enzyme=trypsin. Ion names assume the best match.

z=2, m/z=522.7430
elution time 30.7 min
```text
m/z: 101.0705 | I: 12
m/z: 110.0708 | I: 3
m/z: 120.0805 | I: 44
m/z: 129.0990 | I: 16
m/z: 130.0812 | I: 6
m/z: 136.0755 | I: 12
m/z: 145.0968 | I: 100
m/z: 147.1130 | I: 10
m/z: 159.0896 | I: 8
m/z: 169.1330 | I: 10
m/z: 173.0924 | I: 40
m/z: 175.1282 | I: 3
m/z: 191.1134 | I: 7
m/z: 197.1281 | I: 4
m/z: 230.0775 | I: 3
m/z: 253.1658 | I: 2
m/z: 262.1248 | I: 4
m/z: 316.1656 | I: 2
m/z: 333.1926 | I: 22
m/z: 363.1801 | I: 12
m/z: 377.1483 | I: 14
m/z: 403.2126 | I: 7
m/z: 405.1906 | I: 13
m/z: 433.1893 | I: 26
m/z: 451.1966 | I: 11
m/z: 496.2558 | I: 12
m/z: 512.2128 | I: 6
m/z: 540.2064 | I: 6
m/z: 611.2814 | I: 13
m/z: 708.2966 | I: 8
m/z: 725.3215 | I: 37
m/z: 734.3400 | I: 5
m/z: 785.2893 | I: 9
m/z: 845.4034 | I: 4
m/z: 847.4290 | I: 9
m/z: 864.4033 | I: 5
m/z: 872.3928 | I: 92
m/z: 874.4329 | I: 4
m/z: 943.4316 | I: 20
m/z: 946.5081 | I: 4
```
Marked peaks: [(120.0805, "imm. F"), (136.0755, "imm. Y"), (145.0968, "a2"), (147.1130, "y1"), (159.0896, "imm. W"), (173.0924, "b2"), (230.0775, "ND internal"), (316.1656, "y2-NH3"), (333.1926, "y2"), (377.1483, "FND internal"), (496.2558, "y3"), (540.2064, "FNDY internal"), (611.2814, "y4"), (708.2966, "y5-NH3"), (725.3215, "y5"), (872.3928, "y6"), (943.4316, "y7")]
Rank 1: TAFNDYWK
Confidence in the match: high
Molecular formula: C50H65N11O14; Mass error: +0.2 ppm; Specificity: one end was not made by the enzyme; Order not fixed by the main ion series: none